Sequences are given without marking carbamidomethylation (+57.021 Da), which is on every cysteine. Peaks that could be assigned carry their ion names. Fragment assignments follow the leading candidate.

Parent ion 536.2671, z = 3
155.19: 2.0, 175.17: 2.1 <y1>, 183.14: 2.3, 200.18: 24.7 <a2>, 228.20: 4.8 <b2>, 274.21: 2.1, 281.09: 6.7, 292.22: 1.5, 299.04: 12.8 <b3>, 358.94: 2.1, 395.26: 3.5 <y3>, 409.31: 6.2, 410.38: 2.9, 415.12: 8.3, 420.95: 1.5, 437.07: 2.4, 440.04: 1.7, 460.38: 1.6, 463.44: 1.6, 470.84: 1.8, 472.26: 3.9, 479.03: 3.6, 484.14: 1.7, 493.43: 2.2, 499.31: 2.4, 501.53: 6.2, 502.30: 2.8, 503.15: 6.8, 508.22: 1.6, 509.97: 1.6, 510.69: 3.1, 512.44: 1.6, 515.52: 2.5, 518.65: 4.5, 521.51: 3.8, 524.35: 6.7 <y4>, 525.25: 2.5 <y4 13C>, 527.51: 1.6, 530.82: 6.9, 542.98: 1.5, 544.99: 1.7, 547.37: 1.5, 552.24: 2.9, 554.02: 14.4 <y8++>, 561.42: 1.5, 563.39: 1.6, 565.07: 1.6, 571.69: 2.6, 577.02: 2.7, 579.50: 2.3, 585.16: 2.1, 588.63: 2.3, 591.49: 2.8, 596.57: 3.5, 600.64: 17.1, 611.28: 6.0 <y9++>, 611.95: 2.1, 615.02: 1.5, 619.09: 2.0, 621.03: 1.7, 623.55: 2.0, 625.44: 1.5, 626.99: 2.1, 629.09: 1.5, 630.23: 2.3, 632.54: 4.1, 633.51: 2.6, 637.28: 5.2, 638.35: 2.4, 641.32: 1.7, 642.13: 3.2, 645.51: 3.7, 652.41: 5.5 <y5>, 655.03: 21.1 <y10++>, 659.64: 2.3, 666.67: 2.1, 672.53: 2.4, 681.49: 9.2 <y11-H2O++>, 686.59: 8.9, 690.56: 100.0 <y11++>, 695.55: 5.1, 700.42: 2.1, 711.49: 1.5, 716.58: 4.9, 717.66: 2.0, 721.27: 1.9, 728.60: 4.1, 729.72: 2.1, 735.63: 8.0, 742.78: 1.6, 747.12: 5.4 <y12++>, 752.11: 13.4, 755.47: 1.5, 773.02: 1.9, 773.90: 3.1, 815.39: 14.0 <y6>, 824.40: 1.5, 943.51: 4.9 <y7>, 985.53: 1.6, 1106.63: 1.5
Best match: NIASDYKYKEGYR, probability 99%
Mods: none | Chemical formula: C72H107N19O23 | Calculated monoisotopic mass: 1605.7787 Da | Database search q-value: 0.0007 | Source protein: Nebulin isoform X1 (NEB, A0ABM5F1Q5) | Observed mass: 1605.779 Da

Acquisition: The sample was prepared from Pogona vitticeps. For digestion, trypsin was used. Mass spectrometer: Orbitrap Fusion Lumos. The fragment scans are low resolution (about ±0.5 m/z).